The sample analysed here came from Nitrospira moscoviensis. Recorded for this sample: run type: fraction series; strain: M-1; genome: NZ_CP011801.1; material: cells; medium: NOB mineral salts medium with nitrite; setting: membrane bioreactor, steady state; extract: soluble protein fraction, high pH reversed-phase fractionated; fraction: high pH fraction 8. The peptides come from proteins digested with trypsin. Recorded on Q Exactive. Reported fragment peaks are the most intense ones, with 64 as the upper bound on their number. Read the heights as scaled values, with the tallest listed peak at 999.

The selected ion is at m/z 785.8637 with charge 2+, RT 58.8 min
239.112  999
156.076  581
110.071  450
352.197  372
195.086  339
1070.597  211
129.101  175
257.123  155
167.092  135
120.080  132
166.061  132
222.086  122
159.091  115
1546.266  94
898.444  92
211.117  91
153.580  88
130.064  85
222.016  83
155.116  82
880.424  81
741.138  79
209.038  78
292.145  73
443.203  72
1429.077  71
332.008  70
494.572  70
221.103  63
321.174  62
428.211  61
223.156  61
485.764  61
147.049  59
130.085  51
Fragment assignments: [(110.071, "H immonium"), (120.080, "F immonium"), (156.076, "y1"), (159.091, "W immonium"), (211.117, "a2"), (221.103, "b2-H2O"), (239.112, "b2"), (257.123, "y2"), (352.197, "b3"), (428.211, "int IGQE"), (443.203, "y3")]
Sequence: THIGQEVDFTWTH
Posterior probability: 99%
Other contenders: n/a
Chemical formula: C71H99N19O22 | Share of listed intensity explained: 56% | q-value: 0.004 | Source protein: Alginate export domain-containing protein (NITMOv2_4425, A0A0K2GIM6) | Termini: one end was not made by the enzyme